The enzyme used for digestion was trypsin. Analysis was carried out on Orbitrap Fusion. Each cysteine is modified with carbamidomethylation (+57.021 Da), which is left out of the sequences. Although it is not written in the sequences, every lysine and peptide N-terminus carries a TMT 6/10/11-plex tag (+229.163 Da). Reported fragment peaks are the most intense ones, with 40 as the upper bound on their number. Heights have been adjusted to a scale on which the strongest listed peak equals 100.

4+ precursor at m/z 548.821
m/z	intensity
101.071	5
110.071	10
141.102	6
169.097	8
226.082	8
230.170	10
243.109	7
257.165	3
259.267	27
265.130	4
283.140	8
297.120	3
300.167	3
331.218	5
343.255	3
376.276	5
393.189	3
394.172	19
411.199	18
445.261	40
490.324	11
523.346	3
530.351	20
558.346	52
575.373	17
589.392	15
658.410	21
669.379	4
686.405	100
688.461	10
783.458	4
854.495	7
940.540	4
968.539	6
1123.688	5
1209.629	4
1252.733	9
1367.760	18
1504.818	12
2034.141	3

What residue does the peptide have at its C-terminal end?
Lysine [K].

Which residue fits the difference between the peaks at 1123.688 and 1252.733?
The gap amounts to 129.045; the matching residue is glutamate (E) at residue mass 129.043.

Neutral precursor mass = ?
(m/z − 1.00728) × 4 = 2191.255 Da.

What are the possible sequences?
IFVVHDENEKFK
Certainty: 0.99

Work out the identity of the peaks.
376.276: y1
523.346: y2
1123.688: y5
1252.733: y6
1367.760: y7
1504.818: y8
343.255: b1
490.324: b2
589.392: b3
688.461: b4
940.540: b6
110.071: immonium H
230.170: cleaved tag

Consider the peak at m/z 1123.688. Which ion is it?
mz=1123.688; ion=y5; description=the last 5 residues (NEKFK), charge 1+

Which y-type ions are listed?
y1, y2, y5, y6, y7 and y8.